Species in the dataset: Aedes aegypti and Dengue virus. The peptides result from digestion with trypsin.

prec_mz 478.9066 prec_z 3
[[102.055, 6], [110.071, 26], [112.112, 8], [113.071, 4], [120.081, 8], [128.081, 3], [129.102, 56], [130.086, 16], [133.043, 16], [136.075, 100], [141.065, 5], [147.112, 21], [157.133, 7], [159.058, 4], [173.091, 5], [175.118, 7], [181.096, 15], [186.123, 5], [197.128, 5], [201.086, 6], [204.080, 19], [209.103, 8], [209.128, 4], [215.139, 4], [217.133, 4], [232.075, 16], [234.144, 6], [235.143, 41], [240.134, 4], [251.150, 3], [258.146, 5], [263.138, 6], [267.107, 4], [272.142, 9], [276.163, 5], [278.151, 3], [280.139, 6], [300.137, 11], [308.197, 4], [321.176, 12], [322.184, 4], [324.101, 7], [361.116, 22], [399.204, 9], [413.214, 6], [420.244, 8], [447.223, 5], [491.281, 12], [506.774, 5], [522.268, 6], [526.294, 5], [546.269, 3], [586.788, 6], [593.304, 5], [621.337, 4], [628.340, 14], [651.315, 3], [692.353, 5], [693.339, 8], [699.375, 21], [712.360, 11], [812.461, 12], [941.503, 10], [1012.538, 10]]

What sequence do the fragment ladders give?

The uncharged mass of the precursor at m/z 478.9066 (3+) is 1433.698 Da.

The y series is read from the C-terminus and starts from water plus a proton (19.018):
y1 147.112: +128.094 = K
y2 234.144: +87.032 = S
y3 321.176: +87.032 = S
y4 420.244: +99.068 = V
y5 491.281: +71.037 = A
y6 628.340: +137.059 = H
y7 699.375: +71.035 = A
y8 812.461: +113.086 = L/I
y9 941.503: +129.042 = E
y10 1012.538: +71.035 = A
Delta (MH+ - last y): 422.17 = an unread stretch

Result: [422.17]AELAHAVSSK, incomplete where a mass is shown. Leu and Ile weigh the same, so both are written L.

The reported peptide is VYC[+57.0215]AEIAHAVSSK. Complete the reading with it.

Gap 422.17 -> VYC[+57.0215] (422.162)
The whole peptide comes to 1433.697 Da, against 1433.698 measured.

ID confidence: 0.99
Fragment ions: 102.055 (imm E), 110.071 (imm H), 129.102 (y1-H2O+), 130.086 (y1-NH3+), 133.043 (imm C(cam)), 136.075 (imm Y), 147.112 (y1+), 173.091 (internal AE-CO), 201.086 (internal AE), 204.080 (internal C[+57.0215]A-CO), 209.103 (internal AH), 232.075 (internal C[+57.0215]A), 234.144 (y2+), 235.143 (a2+), 240.134 (internal AVS-H2O), 258.146 (internal AVS), 263.138 (b2+), 280.139 (internal AHA), 321.176 (y3+), 322.184 (internal IAH), 324.101 (internal YC[+57.0215]), 361.116 (internal C[+57.0215]AE), 420.244 (y4+), 491.281 (y5+), 506.774 (y10++), 586.788 (y11++), 628.340 (y6+), 699.375 (y7+), 812.461 (y8+), 941.503 (y9+), 1012.538 (y10+)